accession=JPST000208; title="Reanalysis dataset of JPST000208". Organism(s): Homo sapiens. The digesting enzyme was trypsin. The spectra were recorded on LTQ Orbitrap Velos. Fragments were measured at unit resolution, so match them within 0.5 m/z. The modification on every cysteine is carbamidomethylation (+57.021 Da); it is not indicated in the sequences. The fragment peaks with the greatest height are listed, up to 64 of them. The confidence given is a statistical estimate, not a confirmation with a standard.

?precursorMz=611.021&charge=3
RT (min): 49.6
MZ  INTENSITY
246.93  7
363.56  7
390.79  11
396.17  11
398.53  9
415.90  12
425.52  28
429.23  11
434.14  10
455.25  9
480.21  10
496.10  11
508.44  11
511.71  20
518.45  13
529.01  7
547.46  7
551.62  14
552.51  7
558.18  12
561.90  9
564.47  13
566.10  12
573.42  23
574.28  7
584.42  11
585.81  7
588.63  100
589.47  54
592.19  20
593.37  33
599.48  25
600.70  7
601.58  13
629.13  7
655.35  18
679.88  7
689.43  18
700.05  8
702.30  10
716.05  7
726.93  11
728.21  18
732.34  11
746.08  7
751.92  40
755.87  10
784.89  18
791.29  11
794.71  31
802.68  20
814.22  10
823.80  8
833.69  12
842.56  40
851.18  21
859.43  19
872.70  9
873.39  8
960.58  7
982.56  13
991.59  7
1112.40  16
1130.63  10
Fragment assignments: 425.52 -> y8²⁺ or b8-H2O²⁺; 518.45 -> y5; 702.30 -> y7; 802.68 -> y15²⁺; 859.43 -> y16²⁺; 982.56 -> b9
Top candidate: INNVNKALDFIASKGVK (near certain)
PTMs: none
Formula: C82H139N23O24
Matched intensity: 10%
Cleavages seen: 5 of 16
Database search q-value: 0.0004
Organism: Homo sapiens
Observed mass: 1830.041 Da
Order not fixed by the main ion series: N3-D9, I11-A12, S13-K17